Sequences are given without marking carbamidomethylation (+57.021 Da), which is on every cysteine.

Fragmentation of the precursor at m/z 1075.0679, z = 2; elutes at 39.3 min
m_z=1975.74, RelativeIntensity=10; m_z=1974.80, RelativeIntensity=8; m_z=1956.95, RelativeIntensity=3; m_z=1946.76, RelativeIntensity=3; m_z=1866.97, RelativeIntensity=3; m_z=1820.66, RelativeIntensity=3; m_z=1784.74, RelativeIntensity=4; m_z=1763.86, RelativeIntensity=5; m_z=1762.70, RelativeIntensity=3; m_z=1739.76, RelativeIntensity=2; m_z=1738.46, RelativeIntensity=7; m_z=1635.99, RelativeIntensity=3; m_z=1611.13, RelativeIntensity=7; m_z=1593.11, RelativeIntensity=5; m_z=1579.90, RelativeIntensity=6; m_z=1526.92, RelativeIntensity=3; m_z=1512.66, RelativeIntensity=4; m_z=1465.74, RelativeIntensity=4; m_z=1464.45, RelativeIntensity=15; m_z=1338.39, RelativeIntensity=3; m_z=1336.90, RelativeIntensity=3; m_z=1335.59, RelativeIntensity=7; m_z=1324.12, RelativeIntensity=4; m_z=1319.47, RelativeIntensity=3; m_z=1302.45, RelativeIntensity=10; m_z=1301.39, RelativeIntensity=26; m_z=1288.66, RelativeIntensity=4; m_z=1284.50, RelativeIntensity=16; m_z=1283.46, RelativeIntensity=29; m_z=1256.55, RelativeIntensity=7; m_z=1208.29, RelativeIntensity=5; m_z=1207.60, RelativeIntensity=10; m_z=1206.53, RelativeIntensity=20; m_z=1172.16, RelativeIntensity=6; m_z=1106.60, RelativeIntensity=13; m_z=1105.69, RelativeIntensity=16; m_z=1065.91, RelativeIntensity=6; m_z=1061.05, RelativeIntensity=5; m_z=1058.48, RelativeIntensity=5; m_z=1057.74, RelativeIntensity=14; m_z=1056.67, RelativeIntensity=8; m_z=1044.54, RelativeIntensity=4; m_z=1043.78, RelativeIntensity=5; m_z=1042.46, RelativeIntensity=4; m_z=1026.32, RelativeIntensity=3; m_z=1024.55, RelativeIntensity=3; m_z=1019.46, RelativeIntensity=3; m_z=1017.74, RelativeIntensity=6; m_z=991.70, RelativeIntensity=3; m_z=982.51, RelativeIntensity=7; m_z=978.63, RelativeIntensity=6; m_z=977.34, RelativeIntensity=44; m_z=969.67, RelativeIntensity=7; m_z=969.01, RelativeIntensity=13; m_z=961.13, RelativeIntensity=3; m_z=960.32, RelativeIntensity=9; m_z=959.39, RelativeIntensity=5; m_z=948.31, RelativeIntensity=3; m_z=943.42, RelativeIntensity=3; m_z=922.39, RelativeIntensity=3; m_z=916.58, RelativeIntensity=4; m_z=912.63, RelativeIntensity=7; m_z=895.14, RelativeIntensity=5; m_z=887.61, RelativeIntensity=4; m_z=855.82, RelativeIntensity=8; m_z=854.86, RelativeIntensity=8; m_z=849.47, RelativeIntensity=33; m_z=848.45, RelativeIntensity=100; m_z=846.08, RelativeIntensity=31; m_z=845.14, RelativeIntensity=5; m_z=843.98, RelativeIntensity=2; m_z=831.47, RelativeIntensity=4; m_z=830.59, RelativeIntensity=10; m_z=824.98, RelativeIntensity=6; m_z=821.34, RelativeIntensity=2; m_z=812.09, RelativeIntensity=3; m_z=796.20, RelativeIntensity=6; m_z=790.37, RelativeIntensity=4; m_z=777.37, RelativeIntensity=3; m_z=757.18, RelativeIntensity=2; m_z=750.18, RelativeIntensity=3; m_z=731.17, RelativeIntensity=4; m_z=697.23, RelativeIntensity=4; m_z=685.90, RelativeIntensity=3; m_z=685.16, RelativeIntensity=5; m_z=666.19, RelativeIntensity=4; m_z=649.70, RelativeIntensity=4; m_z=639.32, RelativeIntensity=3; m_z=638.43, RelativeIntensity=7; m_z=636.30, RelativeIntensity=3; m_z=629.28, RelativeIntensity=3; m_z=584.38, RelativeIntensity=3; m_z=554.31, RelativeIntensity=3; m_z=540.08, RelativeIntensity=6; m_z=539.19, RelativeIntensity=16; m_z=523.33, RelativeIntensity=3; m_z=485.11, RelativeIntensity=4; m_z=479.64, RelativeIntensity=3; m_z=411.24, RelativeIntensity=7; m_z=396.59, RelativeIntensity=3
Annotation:
ion	m/z
y3	411.24
y4	539.19
y7	848.45
y8	977.34
y9	1105.69
y10	1206.53
y11	1335.59
y12	1464.45
y14 2+	854.86
y16 2+	969.01
b6	685.16
b8	943.42
b11	1301.39
b17	1974.80
y8-H2O	959.39
y14-H2O 2+	846.08
b7-H2O	796.20
b9-H2O	1026.32
b11-H2O	1283.46
b17-H2O	1956.95
y4 isotope	540.08
y7 isotope	849.47
y9 isotope	1106.60
y10 isotope	1207.60
b11 isotope	1302.45
b17 isotope	1975.74
Putative IDs:
- LVLDEDEETKEPLVQVHR: 0.99
Elemental formula: C93H153N25O33 | Mass error: +7.0 ppm | Explained intensity: 57% | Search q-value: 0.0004 | Protein's organism: Homo sapiens

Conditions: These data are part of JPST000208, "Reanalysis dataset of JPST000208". Organism of origin: Homo sapiens. Sample details: material: cultured cells; health: colorectal cancer; mixed cell lines: SW480 (non-metastatic) and SW620 (metastatic). The proteins were cleaved with trypsin. Instrument of acquisition: LTQ Orbitrap Velos. The fragment scans are low resolution (about ±0.5 m/z).